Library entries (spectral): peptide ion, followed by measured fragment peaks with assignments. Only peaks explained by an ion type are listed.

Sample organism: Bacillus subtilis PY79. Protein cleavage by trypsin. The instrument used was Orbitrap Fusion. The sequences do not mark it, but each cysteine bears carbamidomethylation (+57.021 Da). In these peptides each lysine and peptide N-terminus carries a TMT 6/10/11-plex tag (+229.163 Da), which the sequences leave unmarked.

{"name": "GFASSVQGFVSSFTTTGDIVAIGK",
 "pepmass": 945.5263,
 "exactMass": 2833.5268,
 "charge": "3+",
 "Mz": [120.081, 230.171, 376.277, 433.299, 505.300, 546.384, 617.421, 661.353, 679.364, 716.489, 750.435, 760.421, 778.433, 829.573, 906.492, 963.512, 1001.622, 1082.587, 1110.581, 1209.649, 1296.682, 1365.703],
 "int": [281, 298, 271, 632, 70, 325, 421, 174, 333, 328, 87, 158, 408, 97, 390, 999, 151, 175, 612, 302, 116, 65],
 "ann": ["immonium F", "cleaved tag", "y(1)", "y(2)", "b(3)", "y(3)", "y(4)", "b(5)-H2O", "b(5)", "y(5)", "a(6)", "b(6)-H2O", "b(6)", "y(6)", "b(7)", "b(8)", "y(8)", "a(9)", "b(9)", "b(10)", "b(11)", "b(12)-H2O"]}
Reliability: probable

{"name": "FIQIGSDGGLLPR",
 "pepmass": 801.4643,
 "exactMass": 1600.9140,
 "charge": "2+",
 "Mz": [120.081, 175.119, 230.171, 242.151, 255.146, 272.172, 349.245, 377.240, 462.329, 490.324, 590.387, 612.385, 618.384, 731.468, 788.491, 871.467, 984.550, 990.548, 1095.585, 1104.592, 1112.610, 1189.684, 1217.676, 1225.695],
 "int": [65, 103, 999, 62, 313, 195, 285, 495, 64, 299, 76, 882, 495, 118, 83, 254, 204, 146, 95, 363, 190, 91, 181, 255],
 "ann": ["immonium F", "y(1)", "cleaved tag", "int(IQ)", "y(2)-NH3", "y(2)", "a(1)", "b(1)", "a(2)", "b(2)", "a(3)", "y(6)", "b(3)", "b(4)", "b(5)", "y(9)", "y(10)", "b(7)", "y(11)-NH3", "b(9)", "y(11)", "a(10)", "b(10)", "y(12)"]}
Reliability: secure

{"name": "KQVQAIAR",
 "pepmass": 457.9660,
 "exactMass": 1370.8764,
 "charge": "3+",
 "Mz": [175.119, 230.170, 559.434, 587.430, 687.493, 715.494, 785.469, 786.561, 814.558, 942.615, 985.658, 1013.653, 1371.885],
 "int": [288, 788, 163, 83, 161, 248, 126, 170, 190, 605, 144, 542, 999],
 "ann": ["y(1)", "cleaved tag", "a(1)", "b(1)", "a(2)", "b(2)", "y(7)", "a(3)", "b(3)", "b(4)", "a(5)", "b(5)", "precursor"]}
Reliability: secure